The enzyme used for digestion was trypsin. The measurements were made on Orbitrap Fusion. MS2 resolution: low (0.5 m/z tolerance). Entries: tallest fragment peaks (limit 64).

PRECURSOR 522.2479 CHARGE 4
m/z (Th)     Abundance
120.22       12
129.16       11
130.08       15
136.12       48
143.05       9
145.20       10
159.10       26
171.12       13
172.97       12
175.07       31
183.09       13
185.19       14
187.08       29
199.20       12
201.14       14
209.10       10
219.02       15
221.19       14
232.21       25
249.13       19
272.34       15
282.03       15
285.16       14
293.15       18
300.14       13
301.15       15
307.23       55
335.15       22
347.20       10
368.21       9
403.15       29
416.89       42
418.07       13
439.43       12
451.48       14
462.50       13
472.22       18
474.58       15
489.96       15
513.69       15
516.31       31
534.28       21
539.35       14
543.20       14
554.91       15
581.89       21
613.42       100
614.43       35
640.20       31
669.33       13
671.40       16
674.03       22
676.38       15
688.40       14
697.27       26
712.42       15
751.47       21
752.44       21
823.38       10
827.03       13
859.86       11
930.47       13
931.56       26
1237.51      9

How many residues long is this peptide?
The peptide has 16 residues.

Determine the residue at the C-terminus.
R = arginine.

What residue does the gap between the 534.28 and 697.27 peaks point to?
The interval measures 162.99 and matches tyrosine (Y), residue mass 163.06.

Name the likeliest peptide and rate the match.
FDRDYYM[+15.9949]TEHVPLVER
Assignment confidence: very high, 99%
Also possible: -

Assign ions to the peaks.
- y1, 175.07
- y3, 403.15
- y4, 516.31
- y5, 613.42
- y5²⁺, 307.23
- y6, 712.42
- y8²⁺, 489.96
- b4, 534.28
- b5, 697.27
- b8²⁺, 554.91
- b9, 1237.51
- a5, 669.33
- immonium Y, 136.12
- y5 13C, 614.43

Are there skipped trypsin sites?
1 altogether: after R3.

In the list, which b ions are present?
b4, b5, b8 and b9.

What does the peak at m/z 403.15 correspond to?
The identity of the m/z 403.15 peak is y3: the last 3 residues (VER), charge 1+.